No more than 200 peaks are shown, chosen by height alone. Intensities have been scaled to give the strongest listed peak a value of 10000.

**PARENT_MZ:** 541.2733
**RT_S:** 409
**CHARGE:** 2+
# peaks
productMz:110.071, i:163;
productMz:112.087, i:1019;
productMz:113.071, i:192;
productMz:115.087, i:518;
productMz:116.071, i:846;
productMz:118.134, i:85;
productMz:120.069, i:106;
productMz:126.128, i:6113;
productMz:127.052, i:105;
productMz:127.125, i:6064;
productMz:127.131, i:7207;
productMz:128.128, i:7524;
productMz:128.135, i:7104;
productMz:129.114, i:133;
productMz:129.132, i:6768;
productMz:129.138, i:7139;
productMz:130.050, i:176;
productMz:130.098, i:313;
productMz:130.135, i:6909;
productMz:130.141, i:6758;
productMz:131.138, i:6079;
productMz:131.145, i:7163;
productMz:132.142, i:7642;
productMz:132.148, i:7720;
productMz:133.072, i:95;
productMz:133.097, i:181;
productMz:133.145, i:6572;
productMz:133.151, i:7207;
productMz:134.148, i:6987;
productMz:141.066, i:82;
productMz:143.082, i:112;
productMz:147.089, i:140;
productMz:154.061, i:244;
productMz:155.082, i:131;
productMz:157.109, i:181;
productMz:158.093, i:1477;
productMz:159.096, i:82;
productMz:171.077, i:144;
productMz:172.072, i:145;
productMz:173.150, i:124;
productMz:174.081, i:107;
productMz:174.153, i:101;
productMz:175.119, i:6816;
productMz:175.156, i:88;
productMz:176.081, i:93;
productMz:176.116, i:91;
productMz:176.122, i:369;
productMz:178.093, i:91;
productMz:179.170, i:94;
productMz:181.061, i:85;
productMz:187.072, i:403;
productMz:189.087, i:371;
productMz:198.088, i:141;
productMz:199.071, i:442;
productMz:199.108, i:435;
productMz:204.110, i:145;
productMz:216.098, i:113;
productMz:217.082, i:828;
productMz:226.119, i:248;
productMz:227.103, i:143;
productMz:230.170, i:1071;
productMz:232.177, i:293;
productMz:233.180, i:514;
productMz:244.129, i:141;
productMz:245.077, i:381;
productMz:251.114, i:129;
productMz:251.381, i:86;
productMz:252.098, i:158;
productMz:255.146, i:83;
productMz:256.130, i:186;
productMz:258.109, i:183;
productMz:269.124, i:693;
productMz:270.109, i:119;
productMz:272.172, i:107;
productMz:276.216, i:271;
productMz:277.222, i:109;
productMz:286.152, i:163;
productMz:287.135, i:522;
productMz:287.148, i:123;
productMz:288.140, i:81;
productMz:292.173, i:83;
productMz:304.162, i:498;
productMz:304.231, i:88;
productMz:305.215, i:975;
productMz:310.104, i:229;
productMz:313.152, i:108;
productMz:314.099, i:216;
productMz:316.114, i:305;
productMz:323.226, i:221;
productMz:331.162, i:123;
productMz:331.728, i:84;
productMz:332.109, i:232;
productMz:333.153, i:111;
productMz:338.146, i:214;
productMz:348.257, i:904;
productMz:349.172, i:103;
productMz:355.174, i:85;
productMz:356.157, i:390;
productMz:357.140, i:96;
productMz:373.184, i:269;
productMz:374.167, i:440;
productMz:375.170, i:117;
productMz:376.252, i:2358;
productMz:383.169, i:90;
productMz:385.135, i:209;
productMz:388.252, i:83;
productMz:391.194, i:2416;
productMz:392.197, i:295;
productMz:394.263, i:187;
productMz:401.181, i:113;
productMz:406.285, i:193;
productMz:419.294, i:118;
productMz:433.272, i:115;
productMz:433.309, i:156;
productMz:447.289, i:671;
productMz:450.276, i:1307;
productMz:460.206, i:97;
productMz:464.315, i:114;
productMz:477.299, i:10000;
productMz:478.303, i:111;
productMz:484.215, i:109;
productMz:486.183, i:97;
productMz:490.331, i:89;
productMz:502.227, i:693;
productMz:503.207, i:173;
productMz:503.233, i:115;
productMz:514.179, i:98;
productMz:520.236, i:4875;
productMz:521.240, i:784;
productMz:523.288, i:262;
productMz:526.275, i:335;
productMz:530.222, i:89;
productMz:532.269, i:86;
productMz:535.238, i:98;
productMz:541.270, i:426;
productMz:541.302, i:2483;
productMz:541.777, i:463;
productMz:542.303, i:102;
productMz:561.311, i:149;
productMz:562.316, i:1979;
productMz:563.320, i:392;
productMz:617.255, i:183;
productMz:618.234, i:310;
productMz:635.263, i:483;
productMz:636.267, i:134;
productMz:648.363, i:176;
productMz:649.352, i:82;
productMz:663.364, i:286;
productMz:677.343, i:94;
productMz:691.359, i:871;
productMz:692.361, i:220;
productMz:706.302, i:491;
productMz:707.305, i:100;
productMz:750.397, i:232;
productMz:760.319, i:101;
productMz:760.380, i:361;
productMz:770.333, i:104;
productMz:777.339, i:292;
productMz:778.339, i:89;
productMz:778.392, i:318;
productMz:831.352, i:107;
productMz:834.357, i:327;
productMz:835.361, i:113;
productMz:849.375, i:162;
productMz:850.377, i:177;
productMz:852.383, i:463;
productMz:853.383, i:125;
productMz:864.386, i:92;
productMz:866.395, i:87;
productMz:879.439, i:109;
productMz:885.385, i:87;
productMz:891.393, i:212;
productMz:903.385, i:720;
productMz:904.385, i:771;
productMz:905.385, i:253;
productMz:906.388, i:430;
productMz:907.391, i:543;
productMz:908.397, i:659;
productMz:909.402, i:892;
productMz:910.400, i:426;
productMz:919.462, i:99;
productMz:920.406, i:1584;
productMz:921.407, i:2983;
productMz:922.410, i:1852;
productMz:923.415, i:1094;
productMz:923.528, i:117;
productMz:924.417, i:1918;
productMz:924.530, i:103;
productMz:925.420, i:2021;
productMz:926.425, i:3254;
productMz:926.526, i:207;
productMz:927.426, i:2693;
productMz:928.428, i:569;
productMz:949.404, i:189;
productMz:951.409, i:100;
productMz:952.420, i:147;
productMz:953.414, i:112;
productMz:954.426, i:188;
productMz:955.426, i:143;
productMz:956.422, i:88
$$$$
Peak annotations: 175.119 -> y1, 304.162 -> y2, 391.194 -> y3, 520.236 -> y4, 635.263 -> y5, 706.302 -> y6, 376.252 -> b1, 447.289 -> b2, 562.316 -> b3, 691.359 -> b4, 778.392 -> b5, 157.109 -> y1-H2O, 158.093 -> y1-NH3, 286.152 -> y2-H2O, 287.135 -> y2-NH3, 373.184 -> y3-H2O, 374.167 -> y3-NH3, 502.227 -> y4-H2O, 503.207 -> y4-NH3, 617.255 -> y5-H2O, 618.234 -> y5-NH3, 760.380 -> b5-H2O, 348.257 -> a1, 419.294 -> a2, 663.364 -> a4, 750.397 -> a5, 532.269 -> precursor-H2O++, 314.099 -> int. DES-H2O, 316.114 -> int. ADE, 332.109 -> int. DES, 112.087 -> immonium R-NH3, 129.114 -> immonium R, 305.215 -> intact tag, 126.128 -> tag reporter, 127.125 -> tag reporter, 127.131 -> tag reporter, 128.128 -> tag reporter, 128.135 -> tag reporter, 129.132 -> tag reporter, 129.138 -> tag reporter, 130.135 -> tag reporter, 130.141 -> tag reporter, 131.138 -> tag reporter, 131.145 -> tag reporter, 132.142 -> tag reporter, 132.148 -> tag reporter, 133.145 -> tag reporter, 133.151 -> tag reporter, 134.148 -> tag reporter, 159.096 -> y1-NH3 13C, 288.140 -> y2-NH3 13C, 375.170 -> y3-NH3 13C, 392.197 -> y3 13C, 503.233 -> y4-H2O 13C, 521.240 -> y4 13C, 563.320 -> b3 13C, 636.267 -> y5 13C, 692.361 -> b4 13C, 707.305 -> y6 13C
Best candidate: [TMTpro]-AADESER (prob. 0.99)
Calculated mass: 1080.5372 Da | Cleavages seen: 6 of 6 | Measured neutral mass: 1080.532 Da

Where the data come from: The sample was sourced from Homo sapiens. Proteins were cut into peptides with trypsin. Run on Orbitrap Exploris 480, fragmented with HCD.